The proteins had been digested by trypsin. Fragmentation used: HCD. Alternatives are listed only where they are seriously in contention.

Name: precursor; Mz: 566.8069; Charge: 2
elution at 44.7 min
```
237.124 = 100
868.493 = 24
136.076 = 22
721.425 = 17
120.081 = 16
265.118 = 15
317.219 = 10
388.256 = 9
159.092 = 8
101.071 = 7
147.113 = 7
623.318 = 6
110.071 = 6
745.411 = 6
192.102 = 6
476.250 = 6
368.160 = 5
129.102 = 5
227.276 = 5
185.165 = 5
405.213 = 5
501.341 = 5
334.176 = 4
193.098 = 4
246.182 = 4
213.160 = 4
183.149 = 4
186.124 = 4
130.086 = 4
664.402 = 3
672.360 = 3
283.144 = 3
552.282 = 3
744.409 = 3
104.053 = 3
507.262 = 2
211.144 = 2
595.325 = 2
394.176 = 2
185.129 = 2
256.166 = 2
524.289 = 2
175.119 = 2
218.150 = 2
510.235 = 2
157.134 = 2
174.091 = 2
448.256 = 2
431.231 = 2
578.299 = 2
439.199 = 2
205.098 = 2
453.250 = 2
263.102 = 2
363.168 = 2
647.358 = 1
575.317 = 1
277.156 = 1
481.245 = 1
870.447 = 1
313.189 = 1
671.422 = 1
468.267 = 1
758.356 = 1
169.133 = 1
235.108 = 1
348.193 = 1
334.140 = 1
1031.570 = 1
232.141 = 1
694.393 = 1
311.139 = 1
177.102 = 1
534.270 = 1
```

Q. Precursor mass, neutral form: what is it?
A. 1131.599 Da = 2 × (m/z − 1.00728).

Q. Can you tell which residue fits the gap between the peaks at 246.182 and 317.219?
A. Observed 71.037, residue mass 71.037, matched to alanine (A).

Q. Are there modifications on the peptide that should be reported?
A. No reportable modification.

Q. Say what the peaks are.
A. {"Imm-F": 120.08, "y1-H2O": 129.10, "y1-NH3": 130.09, "Imm-Y": 136.08, "y1": 147.11, "int LA-CO": 157.13, "int FG-CO": 177.10, "int LA": 185.13, "int FG": 205.10, "a2": 237.12, "y2": 246.18, "int LAA": 256.17, "b2": 265.12, "int YL": 277.16, "int YF-CO": 283.14, "int YF": 311.14, "y3": 317.22, "int GYL": 334.18, "int YLA": 348.19, "int YFG": 368.16, "y4": 388.26, "b3-H2O": 394.18, "int GYLA": 405.21, "int FGYL": 481.25, "y5": 501.34, "y6": 664.40, "y7": 721.43, "y8": 868.49}

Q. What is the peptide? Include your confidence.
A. TYFGYLAAVK [confident]

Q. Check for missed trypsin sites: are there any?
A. No missed sites.

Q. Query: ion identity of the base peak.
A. The ion observed at m/z 237.124 is a2. It represents the first 2 residues (TY), charge 1+, minus CO.

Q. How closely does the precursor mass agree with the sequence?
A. Calculation gives m/z 566.8055, hence an error of +2.5 ppm.